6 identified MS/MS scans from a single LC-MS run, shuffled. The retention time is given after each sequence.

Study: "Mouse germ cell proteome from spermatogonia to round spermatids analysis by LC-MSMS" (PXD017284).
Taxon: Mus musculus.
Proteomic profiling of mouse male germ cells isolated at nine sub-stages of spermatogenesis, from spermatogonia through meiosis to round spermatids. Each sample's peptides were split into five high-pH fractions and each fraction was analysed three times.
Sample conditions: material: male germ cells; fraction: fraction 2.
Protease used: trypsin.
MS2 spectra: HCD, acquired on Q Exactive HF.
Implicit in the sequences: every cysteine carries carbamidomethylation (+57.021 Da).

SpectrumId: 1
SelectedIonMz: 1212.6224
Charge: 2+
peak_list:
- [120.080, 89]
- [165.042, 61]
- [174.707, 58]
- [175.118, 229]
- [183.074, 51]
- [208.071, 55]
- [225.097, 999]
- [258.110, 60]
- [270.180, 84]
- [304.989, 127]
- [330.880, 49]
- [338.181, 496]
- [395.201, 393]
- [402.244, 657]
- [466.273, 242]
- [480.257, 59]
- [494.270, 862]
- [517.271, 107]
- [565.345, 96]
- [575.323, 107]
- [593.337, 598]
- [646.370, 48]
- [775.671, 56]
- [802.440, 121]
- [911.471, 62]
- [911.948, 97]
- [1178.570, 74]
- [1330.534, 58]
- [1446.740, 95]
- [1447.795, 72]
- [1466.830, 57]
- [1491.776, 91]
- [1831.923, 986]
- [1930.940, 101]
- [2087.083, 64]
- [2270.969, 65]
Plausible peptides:
1. SHIGVVPQDTVLFNDTIAN(+0.98)NIR (almost certain)
Assigned peaks:
120.08,imm. F
175.12,y1
225.10,b2
270.18,IGV internal
338.18,b3
395.20,b4
402.24,y3
466.27,a5
494.27,b5
517.27,y4
565.35,a6
575.32,b6-H2O
593.34,b6
802.44,y7
1178.57,y10
1491.78,y13
1831.92,y16
2087.08,y19
Eluted at 73.4 min

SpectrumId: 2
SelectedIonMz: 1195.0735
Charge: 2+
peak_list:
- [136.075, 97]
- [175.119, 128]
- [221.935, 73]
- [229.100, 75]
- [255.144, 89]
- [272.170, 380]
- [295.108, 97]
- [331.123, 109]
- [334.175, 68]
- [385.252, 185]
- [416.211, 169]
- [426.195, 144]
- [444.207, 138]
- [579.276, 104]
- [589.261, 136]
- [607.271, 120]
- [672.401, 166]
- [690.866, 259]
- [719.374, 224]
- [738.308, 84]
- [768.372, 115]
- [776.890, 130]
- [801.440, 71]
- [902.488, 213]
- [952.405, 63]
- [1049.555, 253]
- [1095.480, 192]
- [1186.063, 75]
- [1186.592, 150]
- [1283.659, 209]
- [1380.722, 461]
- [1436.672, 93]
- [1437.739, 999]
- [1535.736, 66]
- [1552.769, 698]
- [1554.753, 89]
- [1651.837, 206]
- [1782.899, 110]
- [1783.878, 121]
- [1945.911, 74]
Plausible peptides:
1. GSEGLYMVN(+0.98)GPPHFTESTVLPR (almost certain)
Assigned peaks:
136.08,imm. Y
175.12,y1
255.14,y2-NH3
272.17,y2
295.11,YM internal
331.12,b4
334.18,GLY internal
385.25,y3
416.21,a5
426.20,b5-H2O
444.21,b5
579.28,a6
589.26,b6-H2O
607.27,b6
672.40,y6
690.87,y12²⁺
719.37,y13²⁺
738.31,b7
768.37,y14-NH3²⁺
776.89,y14²⁺
801.44,y7
902.49,y8
952.41,b9
1049.56,y9
1186.06,parent-H2O²⁺
1283.66,y11
1380.72,y12
1437.74,y13
1535.74,y14-NH3
1552.77,y14
1651.84,y15
Eluted at 71.6 min

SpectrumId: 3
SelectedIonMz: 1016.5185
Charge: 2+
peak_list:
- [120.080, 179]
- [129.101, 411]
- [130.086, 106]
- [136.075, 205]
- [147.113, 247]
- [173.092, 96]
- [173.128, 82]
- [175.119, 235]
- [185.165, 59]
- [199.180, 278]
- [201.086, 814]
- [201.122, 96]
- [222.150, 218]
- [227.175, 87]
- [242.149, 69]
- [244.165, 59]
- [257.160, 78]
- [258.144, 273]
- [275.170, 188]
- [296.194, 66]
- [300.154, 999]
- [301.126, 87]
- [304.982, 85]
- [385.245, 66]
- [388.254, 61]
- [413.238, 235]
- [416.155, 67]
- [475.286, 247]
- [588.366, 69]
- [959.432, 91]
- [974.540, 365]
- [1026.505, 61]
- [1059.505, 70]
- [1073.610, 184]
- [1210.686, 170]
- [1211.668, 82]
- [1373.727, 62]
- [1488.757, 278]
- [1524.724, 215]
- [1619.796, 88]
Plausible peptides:
1. AEVIMN(+0.98)YHVGETVLSLQK (almost certain)
Assigned peaks:
129.10,y1-H2O
130.09,y1-NH3
136.08,imm. Y
147.11,y1
173.09,a2
173.13,TV-CO internal
201.09,b2
201.12,TV internal
242.15,LQ internal
257.16,y2-H2O
258.14,y2-NH3
275.17,y2
300.15,b3
301.13,YH internal
385.25,a4
388.25,y3
413.24,b4
416.16,N(+0.98)YH internal
475.29,y4
588.37,y5
959.43,b8
974.54,y9
1073.61,y10
1210.69,y11
1373.73,y12
1488.76,y13
1619.80,y14
Eluted at 74.3 min

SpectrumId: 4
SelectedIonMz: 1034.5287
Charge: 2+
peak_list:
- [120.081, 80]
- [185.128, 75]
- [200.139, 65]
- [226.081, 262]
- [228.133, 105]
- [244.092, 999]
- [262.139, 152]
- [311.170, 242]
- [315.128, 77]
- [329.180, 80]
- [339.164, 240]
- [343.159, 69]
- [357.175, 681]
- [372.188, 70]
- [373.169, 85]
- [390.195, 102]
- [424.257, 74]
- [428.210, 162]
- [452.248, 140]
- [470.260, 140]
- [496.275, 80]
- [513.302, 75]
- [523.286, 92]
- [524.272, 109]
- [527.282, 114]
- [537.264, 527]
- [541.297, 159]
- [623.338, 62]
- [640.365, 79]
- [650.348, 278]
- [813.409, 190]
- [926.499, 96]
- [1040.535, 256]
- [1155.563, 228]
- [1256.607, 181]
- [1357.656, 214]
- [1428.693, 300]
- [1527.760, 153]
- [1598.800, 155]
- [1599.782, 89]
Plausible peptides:
1. ENIIAVATTN(+0.98)NLYIFQDK (highly likely)
Assigned peaks:
120.08,imm. F
185.13,IA internal
200.14,NI-CO internal
226.08,b2-H2O
228.13,NI internal
244.09,b2
262.14,y2
329.18,a3
339.16,b3-H2O
343.16,N(+0.98)NL internal
357.18,b3
372.19,y3-H2O
373.17,y3-NH3
390.20,y3
452.25,b4-H2O
470.26,b4
513.30,a5
523.29,b5-H2O
524.27,b5-NH3
537.26,y4
541.30,b5
623.34,b6-NH3
640.37,b6
650.35,y5
813.41,y6
926.50,y7
1040.54,y8
1155.56,y9
1256.61,y10
1357.66,y11
1428.69,y12
1527.76,y13
1598.80,y14
Eluted at 79.7 min

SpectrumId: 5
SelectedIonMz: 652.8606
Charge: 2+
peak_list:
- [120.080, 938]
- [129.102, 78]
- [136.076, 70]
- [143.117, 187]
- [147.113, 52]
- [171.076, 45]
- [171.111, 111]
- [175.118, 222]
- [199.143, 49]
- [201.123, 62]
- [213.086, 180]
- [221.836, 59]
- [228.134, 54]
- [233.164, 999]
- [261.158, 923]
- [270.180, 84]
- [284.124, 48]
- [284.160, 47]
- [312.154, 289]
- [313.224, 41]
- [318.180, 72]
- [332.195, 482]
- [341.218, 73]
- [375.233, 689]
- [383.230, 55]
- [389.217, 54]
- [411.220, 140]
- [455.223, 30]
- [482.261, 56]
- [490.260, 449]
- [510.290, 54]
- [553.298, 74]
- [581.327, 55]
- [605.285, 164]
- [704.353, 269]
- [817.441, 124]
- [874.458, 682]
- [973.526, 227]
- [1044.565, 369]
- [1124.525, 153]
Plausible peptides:
1. FLAVGLVDN(+0.98)TVR (almost certain)
Assigned peaks:
120.08,imm. F
143.12,AV-CO internal
171.11,AV internal
175.12,y1
201.12,TV internal
228.13,AVG internal
233.16,a2
261.16,b2
270.18,VGL internal
332.20,b3
341.22,LAVG internal
375.23,y3
490.26,y4
605.29,y5
704.35,y6
817.44,y7
874.46,y8
973.53,y9
1044.57,y10
Eluted at 67.8 min

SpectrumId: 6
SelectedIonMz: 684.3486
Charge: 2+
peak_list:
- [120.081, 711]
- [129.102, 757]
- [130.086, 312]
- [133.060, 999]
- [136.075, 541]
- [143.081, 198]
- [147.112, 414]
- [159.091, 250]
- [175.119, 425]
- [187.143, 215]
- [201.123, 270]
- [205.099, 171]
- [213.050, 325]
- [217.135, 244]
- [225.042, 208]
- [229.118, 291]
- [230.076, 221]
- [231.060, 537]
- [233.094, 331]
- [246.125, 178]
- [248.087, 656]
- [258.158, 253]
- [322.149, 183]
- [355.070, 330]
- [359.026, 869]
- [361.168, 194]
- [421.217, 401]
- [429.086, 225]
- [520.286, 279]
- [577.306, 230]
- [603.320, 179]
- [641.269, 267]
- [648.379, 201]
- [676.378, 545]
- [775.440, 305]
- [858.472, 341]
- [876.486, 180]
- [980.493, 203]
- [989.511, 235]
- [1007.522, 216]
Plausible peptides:
1. AALPSHVVTMLDN (almost certain)
Assigned peaks:
133.06,y1
143.08,b2
230.08,y2-H2O
231.06,y2-NH3
248.09,y2
322.15,PSH internal
361.17,y3
421.22,PSHV internal
520.29,PSHVV internal
577.31,b6
648.38,a7
676.38,b7
775.44,b8
858.47,b9-H2O
876.49,b9
989.51,b10-H2O
1007.52,b10
Eluted at 61.4 min